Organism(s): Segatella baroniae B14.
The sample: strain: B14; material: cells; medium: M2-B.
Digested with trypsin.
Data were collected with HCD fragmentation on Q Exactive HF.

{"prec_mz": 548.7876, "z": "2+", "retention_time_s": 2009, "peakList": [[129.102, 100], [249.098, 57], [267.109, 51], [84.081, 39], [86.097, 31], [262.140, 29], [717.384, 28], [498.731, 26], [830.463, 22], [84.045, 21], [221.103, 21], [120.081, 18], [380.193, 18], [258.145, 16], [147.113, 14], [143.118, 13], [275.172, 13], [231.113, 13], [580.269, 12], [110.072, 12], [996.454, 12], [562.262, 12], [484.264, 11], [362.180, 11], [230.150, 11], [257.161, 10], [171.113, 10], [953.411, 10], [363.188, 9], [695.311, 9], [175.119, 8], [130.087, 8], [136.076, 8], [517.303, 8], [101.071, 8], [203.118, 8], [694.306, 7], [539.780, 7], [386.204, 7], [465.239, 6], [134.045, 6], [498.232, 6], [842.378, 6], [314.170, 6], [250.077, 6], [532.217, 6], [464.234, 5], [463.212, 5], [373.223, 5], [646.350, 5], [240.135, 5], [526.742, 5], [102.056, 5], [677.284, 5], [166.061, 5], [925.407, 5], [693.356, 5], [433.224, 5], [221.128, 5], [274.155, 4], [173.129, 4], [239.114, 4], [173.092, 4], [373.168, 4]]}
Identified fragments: 84.045 [imm(E-H2O)] | 84.081 [imm(K-NH3)] | 86.097 [imm(L/I)] | 101.071 [imm(Q)] | 102.056 [a1] | 110.072 [imm(H)] | 129.102 [y1-H2O] | 130.087 [y1-NH3] | 147.113 [y1] | 239.114 [a2] | 249.098 [b2-H2O] | 257.161 [y2-H2O] | 258.145 [y2-NH3] | 267.109 [b2] | 275.172 [y2] | 314.170 [internal-IAE] | 362.180 [b3-H2O] | 380.193 [b3] | 386.204 [y3-H2O] | 433.224 [b4-H2O] | 484.264 [y8 2+] | 517.303 [y4] | 539.780 [p-H2O 2+] | 562.262 [b5-H2O] | 580.269 [b5] | 646.350 [y5] | 693.356 [b6] | 717.384 [y6] | 830.463 [y7]
Possible sequences: {"EHIAELEQK": "very high"}
Mods: none
Precursor error: +4.2 ppm
Intensity explained: 64%
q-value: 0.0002
Source protein: Putative lipoprotein (PBR_1499, D8DTR5)
Precursor neutral mass: 1095.561 Da
Stretches of unproven order: none